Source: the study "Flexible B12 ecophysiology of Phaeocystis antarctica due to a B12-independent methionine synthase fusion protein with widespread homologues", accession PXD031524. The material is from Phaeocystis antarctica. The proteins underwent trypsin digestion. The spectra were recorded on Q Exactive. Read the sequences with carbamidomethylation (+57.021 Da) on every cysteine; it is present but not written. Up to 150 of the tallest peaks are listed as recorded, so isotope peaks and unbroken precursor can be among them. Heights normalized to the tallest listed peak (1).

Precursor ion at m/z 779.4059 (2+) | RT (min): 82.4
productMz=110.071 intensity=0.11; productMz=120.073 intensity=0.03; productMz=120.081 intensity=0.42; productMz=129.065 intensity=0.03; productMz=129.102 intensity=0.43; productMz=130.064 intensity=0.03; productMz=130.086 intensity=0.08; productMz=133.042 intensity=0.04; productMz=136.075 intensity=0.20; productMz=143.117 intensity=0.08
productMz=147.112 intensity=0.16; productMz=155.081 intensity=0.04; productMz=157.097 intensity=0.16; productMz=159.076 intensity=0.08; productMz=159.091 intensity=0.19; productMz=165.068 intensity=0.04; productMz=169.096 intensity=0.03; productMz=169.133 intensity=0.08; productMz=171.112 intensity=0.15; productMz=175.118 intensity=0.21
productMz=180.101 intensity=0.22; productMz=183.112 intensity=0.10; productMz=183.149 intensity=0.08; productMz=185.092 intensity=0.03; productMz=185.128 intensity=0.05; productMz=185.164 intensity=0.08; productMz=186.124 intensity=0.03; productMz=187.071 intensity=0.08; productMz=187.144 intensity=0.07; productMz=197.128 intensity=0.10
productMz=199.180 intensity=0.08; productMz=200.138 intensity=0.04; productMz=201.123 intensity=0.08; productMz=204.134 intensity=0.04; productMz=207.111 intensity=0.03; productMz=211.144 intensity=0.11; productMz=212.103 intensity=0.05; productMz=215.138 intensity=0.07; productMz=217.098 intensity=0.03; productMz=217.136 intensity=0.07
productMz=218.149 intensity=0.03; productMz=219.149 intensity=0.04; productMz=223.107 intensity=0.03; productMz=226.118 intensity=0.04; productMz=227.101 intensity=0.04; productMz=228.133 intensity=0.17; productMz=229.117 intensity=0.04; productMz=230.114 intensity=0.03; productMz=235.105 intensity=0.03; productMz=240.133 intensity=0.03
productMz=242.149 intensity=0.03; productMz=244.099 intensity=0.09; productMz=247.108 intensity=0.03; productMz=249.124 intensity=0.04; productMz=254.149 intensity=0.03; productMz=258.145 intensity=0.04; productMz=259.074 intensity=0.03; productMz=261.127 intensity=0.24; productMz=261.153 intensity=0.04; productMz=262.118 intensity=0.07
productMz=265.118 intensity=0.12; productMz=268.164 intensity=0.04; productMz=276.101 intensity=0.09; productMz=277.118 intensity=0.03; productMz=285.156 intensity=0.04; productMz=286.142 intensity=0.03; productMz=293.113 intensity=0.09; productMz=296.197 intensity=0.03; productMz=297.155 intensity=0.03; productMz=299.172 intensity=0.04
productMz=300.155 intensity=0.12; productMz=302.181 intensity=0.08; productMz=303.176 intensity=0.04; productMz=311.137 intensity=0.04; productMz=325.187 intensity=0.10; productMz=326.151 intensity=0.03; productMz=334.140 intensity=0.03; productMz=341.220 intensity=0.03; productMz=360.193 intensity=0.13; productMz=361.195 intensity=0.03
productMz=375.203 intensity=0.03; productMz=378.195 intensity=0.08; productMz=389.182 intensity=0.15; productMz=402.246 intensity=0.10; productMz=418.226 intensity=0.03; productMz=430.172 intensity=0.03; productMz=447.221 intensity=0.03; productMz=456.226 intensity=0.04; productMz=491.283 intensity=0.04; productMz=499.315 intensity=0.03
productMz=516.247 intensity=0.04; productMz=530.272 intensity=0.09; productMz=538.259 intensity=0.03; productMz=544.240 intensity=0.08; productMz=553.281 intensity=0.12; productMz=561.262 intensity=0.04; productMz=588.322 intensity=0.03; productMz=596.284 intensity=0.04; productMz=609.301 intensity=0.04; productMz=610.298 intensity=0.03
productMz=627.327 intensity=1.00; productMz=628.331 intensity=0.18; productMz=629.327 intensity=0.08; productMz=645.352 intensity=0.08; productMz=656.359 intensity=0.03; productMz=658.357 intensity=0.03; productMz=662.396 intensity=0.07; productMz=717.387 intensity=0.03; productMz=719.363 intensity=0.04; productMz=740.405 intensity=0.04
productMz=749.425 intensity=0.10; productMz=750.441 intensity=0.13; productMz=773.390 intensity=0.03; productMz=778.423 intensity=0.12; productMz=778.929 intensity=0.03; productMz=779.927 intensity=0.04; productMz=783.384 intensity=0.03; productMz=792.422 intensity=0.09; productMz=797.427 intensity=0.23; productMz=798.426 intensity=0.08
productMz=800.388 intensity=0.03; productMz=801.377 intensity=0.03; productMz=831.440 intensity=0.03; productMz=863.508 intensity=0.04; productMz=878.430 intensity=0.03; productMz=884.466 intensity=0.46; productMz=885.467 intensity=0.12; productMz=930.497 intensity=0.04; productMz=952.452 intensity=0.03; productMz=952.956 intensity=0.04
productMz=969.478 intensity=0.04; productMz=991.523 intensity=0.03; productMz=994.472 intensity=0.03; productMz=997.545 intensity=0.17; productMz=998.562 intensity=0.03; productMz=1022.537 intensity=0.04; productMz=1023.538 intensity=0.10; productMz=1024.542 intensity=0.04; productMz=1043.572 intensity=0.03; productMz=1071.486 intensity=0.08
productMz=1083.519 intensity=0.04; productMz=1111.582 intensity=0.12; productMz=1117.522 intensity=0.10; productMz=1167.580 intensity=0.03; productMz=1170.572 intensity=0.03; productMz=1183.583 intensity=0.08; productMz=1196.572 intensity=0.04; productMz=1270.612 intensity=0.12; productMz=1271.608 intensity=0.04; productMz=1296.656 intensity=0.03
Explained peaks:
mz,ion
302.181,y(2)
530.272,y(4)
627.327,y(5)
740.405,y(6)
797.427,y(7)
884.466,y(8)
997.545,y(9)
1111.582,y(10)
171.112,b(2)
300.155,b(3)
447.221,b(4)
561.262,b(5)
285.156,y(2)-NH3
544.240,b(5)-NH3
800.388,b(8)-H2O
801.377,b(8)-NH3
143.117,a(2)
240.133,LSG-H2O internal
258.145,LSG internal
268.164,GIP internal
326.151,PPM internal
334.140,GEF internal
375.203,FNL internal
120.081,immonium F
628.331,y(5) M+1
798.426,y(7) M+1
885.467,y(8) M+1
Candidate sequences:
- LGEFNLSGIPPMP[+15.9949]R[+14.0157], 70%
- LGEFNLSGIPPM[+15.9949]PR[+14.0157], 10%
- other, 20%